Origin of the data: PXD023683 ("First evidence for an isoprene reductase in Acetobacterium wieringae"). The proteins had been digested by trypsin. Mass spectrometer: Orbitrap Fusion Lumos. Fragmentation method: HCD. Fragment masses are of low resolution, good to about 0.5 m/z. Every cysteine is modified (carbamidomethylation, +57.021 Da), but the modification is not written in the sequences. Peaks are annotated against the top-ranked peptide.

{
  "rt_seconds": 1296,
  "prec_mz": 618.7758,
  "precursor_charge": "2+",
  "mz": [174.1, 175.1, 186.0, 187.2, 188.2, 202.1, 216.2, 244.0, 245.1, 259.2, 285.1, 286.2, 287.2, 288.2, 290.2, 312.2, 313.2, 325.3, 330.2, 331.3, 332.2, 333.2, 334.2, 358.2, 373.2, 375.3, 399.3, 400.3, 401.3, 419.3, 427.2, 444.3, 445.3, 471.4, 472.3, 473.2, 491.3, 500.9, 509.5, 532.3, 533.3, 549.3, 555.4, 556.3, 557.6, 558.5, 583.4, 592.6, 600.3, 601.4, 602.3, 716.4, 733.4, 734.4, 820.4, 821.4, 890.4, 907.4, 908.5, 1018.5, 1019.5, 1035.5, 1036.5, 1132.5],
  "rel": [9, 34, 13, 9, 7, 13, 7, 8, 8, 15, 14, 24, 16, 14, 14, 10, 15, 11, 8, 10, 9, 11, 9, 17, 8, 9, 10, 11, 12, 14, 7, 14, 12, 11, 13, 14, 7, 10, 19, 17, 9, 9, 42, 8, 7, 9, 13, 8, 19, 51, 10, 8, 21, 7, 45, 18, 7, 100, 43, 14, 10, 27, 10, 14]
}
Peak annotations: {"y1": 175.1, "y2": 290.2, "y3": 419.3, "y4": 532.3, "y6": 733.4, "y7": 820.4, "y8": 907.4, "y9": 1035.5, "b2": 202.1, "b3": 330.2, "y8-NH3": 890.4, "y9-NH3": 1018.5, "b3-H2O": 312.2, "b3-NH3": 313.2, "b6-H2O": 600.3, "a2": 174.1, "y5-H2O or b6-NH3": 601.4, "y6 isotope": 734.4, "y7 isotope": 821.4, "y8 isotope": 908.5, "y9-NH3 isotope": 1019.5, "y9 isotope": 1036.5}
Proposed peptides:
1. NSQSSNSLEDR - 99%
Modifications: none
Theoretical neutral mass: 1235.5378 Da
Mass error: -0.6 ppm
Backbone bonds with an ion: 8 of 10
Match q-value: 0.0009
Observed mass: 1235.537 Da
Stretches of unproven order: N1-S2, N6-S7